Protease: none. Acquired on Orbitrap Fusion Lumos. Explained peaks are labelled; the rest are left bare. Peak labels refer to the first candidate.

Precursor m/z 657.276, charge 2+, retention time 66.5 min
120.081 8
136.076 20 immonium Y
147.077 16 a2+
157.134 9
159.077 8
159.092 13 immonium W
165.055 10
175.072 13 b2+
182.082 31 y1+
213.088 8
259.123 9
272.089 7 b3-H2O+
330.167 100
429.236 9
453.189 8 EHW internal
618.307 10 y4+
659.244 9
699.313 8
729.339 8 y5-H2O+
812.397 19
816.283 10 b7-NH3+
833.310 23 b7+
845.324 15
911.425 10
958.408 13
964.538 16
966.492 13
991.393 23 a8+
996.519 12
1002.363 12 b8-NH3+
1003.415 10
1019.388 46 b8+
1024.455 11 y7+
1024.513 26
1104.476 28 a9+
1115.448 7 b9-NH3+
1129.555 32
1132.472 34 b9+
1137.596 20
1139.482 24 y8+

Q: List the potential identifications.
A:
1) SSDNYEHWLY, firm
Probable co-eluting peptide: ALYEDRYLLGT/2 at m/z 657.34, with 911.425 -> b7+, 966.492 -> y8+, 1024.513 -> b8+, 1129.555 -> y9+, 1137.596 -> b9+